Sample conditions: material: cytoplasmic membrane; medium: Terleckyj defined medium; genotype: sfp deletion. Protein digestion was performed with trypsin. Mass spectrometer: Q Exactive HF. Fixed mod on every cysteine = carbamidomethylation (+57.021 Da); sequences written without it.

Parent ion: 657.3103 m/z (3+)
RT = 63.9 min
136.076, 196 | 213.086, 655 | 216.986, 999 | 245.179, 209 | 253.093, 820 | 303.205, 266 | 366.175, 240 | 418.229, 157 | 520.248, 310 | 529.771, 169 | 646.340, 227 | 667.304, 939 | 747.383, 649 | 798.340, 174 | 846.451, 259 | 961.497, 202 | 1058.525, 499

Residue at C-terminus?
Lysine, written K.

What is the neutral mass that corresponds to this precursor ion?
The calculation (m/z − 1.00728) × 3 returns 1968.909 Da.

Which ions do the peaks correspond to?
667.304 b6
253.093 b2
213.086 int. PD
747.383 y7
1058.525 y10
520.248 b5-H2O
303.205 y3
846.451 y8
366.175 b3
646.340 y6
961.497 y9
798.340 b7
529.771 y10(2+)
418.229 y4

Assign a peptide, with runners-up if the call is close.
#1 DHITAEMNPDVTDIDGVK, 99%

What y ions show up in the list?
y3, y4, y6, y7, y8, y9 and y10.

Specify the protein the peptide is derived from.
D-alanyl-D-alanine carboxypeptidase family protein (IGS65_008015, A0A0A8K896), residues 75 to 92; the same sequence is also encoded elsewhere (other genes: 1).